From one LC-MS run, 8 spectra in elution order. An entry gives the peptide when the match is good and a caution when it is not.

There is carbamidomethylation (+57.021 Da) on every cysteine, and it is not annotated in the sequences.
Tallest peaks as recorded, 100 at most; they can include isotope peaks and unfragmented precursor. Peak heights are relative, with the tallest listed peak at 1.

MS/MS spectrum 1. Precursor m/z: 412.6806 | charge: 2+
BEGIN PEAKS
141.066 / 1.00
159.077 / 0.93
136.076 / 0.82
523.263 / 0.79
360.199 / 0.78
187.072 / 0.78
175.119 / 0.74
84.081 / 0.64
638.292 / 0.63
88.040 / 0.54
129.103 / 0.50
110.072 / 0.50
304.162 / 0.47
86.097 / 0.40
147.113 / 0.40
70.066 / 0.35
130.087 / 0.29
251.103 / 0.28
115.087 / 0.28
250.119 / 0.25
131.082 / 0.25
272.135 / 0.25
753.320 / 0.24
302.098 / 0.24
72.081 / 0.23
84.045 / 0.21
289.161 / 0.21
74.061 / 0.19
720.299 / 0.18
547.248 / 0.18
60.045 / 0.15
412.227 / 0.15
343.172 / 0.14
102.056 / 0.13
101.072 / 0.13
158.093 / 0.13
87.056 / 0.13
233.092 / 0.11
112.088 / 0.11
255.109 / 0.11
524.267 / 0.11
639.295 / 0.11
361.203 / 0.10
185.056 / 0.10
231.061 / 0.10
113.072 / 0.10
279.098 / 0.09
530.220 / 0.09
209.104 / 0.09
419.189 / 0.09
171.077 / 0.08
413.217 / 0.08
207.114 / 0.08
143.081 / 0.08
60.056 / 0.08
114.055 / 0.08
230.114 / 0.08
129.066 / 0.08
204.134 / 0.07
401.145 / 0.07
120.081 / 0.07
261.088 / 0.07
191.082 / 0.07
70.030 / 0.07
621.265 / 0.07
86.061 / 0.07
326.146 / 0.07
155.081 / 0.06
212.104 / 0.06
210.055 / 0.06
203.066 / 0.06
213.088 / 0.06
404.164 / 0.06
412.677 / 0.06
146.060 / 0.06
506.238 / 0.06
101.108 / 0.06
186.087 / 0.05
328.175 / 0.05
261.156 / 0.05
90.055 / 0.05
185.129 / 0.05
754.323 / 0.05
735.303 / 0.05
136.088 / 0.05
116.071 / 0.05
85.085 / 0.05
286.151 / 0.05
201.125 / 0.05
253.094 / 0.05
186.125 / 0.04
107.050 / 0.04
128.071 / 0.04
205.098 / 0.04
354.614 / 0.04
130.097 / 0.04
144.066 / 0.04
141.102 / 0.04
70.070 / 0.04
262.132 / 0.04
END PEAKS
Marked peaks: 175.12 y1, 289.16 y2, 360.20 y3, 523.26 y4, 262.13 y4++, 638.29 y5, 753.32 y6, 187.07 b2, 302.10 b3, 158.09 y1-NH3, 272.14 y2-NH3, 343.17 y3-NH3, 506.24 y4-NH3, 621.27 y5-NH3, 735.30 y6-H2O, 159.08 a2, 404.16 prec-NH3++, 87.06 imm. N, 88.04 imm. D, 112.09 imm. R-NH3, 136.08 imm. Y, 361.20 y3 isotope, 524.27 y4 isotope, 639.30 y5 isotope, 754.32 y6 isotope
Best candidate: ADDYANR 0.95
Modified residues: none
Elemental formula: C33H49N11O14
Bond coverage: 6 of 6
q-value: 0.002
Taxon: Caenorhabditis elegans

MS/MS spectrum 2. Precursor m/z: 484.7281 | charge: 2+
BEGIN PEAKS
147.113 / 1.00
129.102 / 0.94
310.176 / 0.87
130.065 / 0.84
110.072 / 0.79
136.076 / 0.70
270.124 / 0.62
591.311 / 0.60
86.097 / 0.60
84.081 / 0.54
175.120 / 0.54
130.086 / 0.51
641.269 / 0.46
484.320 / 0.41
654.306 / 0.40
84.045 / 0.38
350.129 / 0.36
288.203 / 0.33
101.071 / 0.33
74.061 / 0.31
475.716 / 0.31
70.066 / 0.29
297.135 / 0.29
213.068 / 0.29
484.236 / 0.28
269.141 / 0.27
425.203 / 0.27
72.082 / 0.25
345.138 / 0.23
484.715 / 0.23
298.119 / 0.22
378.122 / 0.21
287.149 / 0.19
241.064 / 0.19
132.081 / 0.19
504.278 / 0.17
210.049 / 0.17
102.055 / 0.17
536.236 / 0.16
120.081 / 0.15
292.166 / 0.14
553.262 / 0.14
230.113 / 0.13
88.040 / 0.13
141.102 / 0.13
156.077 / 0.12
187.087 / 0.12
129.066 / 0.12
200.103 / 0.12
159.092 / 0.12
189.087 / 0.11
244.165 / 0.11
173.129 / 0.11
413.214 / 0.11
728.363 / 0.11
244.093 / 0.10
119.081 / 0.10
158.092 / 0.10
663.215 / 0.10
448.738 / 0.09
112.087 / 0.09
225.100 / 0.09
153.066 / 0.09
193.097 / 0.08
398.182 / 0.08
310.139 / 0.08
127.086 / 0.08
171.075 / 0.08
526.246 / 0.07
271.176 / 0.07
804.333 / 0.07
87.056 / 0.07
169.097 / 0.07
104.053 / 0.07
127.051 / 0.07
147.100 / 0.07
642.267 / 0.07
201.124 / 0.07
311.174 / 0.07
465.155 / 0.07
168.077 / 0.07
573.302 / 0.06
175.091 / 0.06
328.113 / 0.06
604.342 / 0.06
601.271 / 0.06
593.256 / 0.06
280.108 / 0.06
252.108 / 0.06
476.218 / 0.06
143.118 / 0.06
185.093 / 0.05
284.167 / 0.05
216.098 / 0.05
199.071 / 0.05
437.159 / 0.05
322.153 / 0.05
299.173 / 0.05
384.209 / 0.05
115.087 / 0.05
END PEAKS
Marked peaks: 147.11 y1, 310.18 y2, 425.20 y3, 553.26 y4, 654.31 y5, 129.10 y1-H2O, 130.09 y1-NH3, 292.17 y2-H2O, 536.24 y4-NH3, 297.14 b2-H2O, 298.12 b2-NH3, 398.18 b3-H2O, 526.25 b4-H2O, 641.27 b5-H2O, 804.33 b6-H2O, 101.07 a1, 287.15 a2, 345.14 int TQD, 74.06 imm. T, 84.05 imm. Q-NH3, 84.08 imm. K-NH3, 88.04 imm. D, 136.08 imm. Y, 159.09 imm. W, 642.27 b5-H2O isotope
Best candidate: QWTQDYK 0.95
Modified residues: none
Elemental formula: C44H61N11O14
Bond coverage: 5 of 6
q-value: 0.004

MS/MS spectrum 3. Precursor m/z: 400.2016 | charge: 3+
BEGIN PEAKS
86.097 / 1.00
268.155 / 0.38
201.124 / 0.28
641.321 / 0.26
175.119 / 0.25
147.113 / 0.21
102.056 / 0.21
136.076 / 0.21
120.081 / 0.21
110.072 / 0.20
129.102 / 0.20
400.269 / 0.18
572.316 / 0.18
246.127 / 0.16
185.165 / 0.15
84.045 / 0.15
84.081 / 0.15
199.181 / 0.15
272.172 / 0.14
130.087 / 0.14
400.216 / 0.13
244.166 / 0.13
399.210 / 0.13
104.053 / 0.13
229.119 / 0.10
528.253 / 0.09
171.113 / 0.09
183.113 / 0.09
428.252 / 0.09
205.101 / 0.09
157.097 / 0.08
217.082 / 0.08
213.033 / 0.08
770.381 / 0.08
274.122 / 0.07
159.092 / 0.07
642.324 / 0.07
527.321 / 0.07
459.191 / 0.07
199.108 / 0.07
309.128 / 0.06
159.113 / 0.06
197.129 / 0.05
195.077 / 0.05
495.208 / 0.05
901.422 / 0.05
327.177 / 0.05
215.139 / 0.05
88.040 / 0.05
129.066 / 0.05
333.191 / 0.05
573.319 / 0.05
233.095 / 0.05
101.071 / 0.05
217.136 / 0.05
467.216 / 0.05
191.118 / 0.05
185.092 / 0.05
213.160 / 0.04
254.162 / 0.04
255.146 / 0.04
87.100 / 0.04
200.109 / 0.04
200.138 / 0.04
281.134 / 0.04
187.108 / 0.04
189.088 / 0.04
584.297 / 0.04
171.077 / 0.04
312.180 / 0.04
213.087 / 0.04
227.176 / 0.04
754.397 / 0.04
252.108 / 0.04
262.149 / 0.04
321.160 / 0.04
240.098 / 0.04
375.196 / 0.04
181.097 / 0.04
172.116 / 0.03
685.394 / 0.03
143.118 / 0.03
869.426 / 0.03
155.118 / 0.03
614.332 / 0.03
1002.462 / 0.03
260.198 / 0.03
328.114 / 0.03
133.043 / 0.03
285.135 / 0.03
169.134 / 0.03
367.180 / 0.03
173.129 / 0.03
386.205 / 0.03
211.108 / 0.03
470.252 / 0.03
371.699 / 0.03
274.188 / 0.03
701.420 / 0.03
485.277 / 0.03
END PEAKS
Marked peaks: 147.11 y1, 333.19 y2, 470.25 y3, 584.30 y5, 641.32 y6, 321.16 y6++, 754.40 y7, 869.43 y8, 367.18 y10+++, 229.12 b2, 129.10 y1-H2O, 130.09 y1-NH3, 211.11 b2-H2O, 201.12 a2, 252.11 int GGH, 309.13 int GGGH, 84.05 imm. E-H2O, 84.08 imm. K-NH3, 86.10 imm. L/I, 88.04 imm. D, 102.06 imm. E, 110.07 imm. H, 159.09 imm. W, 87.10 imm. L/I isotope, 642.32 y6 isotope
Best candidate: VETDIGGGHWK 0.95
Modified residues: none
Elemental formula: C53H79N15O17
Bond coverage: 9 of 10
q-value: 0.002
Taxon: Caenorhabditis elegans

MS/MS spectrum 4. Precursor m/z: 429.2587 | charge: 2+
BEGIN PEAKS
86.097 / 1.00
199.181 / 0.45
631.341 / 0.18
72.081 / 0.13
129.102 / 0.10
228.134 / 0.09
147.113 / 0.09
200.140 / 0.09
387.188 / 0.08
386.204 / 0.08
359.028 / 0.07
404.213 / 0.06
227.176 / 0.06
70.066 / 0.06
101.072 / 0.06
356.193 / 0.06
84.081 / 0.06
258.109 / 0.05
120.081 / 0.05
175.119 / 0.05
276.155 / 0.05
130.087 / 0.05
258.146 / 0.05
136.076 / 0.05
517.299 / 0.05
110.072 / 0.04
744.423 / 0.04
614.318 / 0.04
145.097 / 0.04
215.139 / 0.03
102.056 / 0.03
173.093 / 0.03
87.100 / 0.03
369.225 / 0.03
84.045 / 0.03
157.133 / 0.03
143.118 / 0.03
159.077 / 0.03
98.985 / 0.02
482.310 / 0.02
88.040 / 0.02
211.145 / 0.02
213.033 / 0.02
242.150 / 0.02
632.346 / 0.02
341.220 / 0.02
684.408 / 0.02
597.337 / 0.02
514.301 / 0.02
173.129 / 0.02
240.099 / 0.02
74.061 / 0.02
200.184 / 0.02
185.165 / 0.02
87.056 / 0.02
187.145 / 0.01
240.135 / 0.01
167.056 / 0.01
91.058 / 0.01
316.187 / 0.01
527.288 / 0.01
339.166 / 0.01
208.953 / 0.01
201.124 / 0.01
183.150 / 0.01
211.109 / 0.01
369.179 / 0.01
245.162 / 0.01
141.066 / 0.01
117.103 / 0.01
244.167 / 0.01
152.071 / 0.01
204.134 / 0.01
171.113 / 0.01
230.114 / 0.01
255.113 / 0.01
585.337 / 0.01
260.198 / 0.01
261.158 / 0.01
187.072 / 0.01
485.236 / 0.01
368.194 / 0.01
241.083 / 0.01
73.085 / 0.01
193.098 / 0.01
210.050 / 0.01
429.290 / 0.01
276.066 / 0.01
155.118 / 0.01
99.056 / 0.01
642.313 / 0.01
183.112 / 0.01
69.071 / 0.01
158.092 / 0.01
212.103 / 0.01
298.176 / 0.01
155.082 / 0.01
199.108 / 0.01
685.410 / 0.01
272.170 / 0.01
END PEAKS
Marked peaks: 147.11 y1, 276.16 y2, 404.21 y3, 517.30 y4, 631.34 y5, 744.42 y6, 227.18 b2, 341.22 b3, 129.10 y1-H2O, 130.09 y1-NH3, 258.15 y2-H2O, 386.20 y3-H2O, 387.19 y3-NH3, 614.32 y5-NH3, 199.18 a2, 200.14 int IN-CO, 228.13 int IN, 230.11 int QE-CO, 240.10 int QE-H2O, 242.15 int IQ, 258.11 int QE, 356.19 int NIQ, 485.24 int NIQE, 84.05 imm. E-H2O, 84.08 imm. K-NH3, 86.10 imm. L/I, 87.06 imm. N, 101.07 imm. Q, 102.06 imm. E, 87.10 imm. L/I isotope, 200.18 a2 isotope, 632.35 y5 isotope
Best candidate: LINIQEK 0.95
Modified residues: none
Elemental formula: C38H68N10O12
Bond coverage: 6 of 6
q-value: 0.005

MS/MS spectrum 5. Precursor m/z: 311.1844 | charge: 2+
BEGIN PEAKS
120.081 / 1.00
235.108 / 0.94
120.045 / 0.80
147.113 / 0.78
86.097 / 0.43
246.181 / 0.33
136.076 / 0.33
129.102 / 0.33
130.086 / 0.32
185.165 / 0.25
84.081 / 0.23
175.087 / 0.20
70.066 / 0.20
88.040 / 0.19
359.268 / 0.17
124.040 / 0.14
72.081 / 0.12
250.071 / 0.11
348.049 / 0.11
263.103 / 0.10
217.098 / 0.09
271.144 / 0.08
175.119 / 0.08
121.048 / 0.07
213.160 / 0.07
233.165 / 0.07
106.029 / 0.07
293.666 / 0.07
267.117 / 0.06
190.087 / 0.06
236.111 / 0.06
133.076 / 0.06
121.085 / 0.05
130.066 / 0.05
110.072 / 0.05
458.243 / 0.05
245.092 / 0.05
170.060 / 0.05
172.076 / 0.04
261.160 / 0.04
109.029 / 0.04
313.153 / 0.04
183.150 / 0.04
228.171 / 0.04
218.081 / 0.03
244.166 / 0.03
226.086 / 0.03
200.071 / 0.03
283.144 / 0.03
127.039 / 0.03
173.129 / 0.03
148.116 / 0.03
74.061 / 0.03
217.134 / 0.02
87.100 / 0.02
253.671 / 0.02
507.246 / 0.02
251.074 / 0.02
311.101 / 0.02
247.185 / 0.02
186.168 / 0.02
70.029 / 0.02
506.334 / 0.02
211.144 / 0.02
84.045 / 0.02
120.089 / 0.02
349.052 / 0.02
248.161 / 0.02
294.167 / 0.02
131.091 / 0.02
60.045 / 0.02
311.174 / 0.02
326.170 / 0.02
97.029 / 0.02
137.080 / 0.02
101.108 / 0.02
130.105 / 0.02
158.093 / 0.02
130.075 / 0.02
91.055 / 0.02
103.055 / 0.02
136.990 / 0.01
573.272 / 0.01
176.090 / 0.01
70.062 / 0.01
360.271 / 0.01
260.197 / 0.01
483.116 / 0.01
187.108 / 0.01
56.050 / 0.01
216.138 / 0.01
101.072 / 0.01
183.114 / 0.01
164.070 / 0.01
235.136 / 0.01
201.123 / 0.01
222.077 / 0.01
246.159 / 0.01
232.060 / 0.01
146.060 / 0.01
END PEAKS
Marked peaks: no ion series assigned
Best candidate: not identified

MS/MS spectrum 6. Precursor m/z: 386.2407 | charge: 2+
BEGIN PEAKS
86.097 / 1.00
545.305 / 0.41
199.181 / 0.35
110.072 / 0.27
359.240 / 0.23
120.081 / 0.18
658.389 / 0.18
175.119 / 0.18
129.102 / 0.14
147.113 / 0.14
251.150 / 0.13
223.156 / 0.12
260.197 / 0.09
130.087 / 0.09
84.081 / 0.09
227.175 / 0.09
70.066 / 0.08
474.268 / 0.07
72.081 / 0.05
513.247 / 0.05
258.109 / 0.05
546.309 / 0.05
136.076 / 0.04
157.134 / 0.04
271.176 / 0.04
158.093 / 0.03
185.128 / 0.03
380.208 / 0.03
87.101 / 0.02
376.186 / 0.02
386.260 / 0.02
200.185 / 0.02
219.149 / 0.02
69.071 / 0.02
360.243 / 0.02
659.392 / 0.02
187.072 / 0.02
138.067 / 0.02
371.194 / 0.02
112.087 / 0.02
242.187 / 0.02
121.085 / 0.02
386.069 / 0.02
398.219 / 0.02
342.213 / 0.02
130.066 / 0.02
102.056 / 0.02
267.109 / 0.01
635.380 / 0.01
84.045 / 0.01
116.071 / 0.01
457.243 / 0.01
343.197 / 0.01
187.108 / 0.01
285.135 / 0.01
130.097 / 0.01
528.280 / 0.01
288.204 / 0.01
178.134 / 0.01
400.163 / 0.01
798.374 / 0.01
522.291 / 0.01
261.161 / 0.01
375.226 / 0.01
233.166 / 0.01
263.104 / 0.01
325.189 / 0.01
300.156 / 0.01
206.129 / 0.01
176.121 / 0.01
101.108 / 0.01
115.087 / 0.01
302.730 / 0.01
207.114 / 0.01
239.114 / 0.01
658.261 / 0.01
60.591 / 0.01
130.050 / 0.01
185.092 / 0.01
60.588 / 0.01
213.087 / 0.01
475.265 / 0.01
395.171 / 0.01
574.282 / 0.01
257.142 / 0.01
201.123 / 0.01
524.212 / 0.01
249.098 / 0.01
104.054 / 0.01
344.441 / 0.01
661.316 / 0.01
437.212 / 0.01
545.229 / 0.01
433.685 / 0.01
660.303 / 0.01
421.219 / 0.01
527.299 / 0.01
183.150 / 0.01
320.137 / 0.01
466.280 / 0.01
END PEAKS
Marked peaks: 175.12 y1, 288.20 y2, 359.24 y3, 474.27 y4, 545.31 y5, 658.39 y6, 227.18 b2, 158.09 y1-NH3, 271.18 y2-NH3, 342.21 y3-NH3, 457.24 y4-NH3, 527.30 y5-H2O, 528.28 y5-NH3, 199.18 a2, 157.13 int LA-CO, 185.13 int LA, 187.07 int AD, 258.11 int ADA, 300.16 int LAD, 371.19 int LADA, 86.10 imm. L/I, 112.09 imm. R-NH3, 87.10 imm. L/I isotope, 176.12 y1 isotope, 200.19 a2 isotope, 360.24 y3 isotope, 546.31 y5 isotope, 659.39 y6 isotope
Best candidate: ILADALR 0.75 or LLADALR 0.20
These differ only by I and L, which have the same mass.

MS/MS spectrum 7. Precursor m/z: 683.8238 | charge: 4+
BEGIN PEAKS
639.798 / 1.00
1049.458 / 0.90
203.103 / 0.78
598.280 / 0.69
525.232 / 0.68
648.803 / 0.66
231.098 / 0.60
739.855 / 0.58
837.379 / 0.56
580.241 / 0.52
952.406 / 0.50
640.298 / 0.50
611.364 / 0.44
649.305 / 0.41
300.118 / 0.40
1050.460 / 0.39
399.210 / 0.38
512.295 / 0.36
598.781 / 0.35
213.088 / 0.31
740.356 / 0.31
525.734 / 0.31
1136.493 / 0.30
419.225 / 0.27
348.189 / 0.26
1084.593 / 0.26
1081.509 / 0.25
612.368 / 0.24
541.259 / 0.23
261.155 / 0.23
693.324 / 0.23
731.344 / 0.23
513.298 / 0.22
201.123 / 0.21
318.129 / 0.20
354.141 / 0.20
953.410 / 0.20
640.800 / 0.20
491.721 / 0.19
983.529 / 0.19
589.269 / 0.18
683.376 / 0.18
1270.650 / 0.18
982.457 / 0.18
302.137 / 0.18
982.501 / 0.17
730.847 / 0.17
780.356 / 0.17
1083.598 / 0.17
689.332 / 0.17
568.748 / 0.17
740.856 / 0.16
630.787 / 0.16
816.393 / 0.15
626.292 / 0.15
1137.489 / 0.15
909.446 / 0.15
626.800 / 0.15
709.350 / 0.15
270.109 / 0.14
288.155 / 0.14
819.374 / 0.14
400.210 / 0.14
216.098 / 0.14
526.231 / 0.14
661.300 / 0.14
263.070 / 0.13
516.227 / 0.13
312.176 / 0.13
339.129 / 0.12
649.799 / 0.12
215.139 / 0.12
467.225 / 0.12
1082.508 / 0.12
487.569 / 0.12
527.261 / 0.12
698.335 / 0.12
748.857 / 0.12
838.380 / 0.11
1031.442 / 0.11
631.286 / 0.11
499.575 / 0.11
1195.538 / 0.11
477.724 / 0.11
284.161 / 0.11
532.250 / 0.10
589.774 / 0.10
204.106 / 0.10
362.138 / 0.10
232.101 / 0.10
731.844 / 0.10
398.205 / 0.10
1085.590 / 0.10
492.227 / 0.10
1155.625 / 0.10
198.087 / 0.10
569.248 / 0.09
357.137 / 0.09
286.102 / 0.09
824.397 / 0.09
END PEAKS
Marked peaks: no ion series assigned
Best candidate: unidentified
Several fragments fit a peptide of similar m/z: TESVDVM[+15.9949]DATGSNIVLSHR (3+), giving 231.10 b2, 312.18 y2, 318.13 b3, 399.21 y3, 512.30 y4, 611.36 y5, 1083.60 y10

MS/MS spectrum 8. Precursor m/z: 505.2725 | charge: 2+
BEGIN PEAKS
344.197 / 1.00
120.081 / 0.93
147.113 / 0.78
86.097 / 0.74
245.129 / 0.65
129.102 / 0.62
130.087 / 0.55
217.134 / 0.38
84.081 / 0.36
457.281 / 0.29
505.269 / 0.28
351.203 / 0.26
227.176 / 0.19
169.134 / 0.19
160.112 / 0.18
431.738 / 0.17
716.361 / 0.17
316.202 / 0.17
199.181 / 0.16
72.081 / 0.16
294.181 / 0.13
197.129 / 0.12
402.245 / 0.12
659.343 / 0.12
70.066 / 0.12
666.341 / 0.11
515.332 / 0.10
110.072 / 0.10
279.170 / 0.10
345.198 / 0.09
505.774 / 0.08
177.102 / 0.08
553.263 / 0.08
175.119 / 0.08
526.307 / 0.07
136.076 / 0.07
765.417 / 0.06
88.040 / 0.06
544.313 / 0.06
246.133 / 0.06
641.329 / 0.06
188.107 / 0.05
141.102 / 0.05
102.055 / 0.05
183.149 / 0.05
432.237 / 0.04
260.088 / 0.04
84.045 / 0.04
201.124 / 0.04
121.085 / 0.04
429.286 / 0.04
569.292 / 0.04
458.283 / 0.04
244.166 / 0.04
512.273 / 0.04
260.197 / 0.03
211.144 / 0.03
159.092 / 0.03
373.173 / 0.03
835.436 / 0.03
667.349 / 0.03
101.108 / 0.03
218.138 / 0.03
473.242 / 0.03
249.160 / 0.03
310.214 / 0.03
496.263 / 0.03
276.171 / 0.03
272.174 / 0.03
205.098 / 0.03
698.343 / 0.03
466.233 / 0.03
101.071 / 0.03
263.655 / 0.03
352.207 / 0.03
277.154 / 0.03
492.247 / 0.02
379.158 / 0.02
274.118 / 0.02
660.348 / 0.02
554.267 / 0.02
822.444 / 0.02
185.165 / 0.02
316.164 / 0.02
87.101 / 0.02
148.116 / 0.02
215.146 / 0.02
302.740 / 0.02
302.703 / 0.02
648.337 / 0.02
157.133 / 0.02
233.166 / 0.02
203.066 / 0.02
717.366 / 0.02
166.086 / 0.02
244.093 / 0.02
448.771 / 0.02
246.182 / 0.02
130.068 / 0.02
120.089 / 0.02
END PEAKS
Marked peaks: no ion series assigned
Best candidate: unassigned

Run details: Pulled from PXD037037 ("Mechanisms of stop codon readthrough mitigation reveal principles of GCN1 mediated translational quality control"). Species in the dataset: Caenorhabditis elegans and Homo sapiens. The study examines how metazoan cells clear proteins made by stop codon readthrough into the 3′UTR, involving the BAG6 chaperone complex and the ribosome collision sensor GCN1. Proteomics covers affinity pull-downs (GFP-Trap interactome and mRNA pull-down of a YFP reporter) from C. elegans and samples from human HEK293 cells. Proteolytic enzyme: trypsin. Fragmentation by HCD; spectra measured on Q Exactive HF.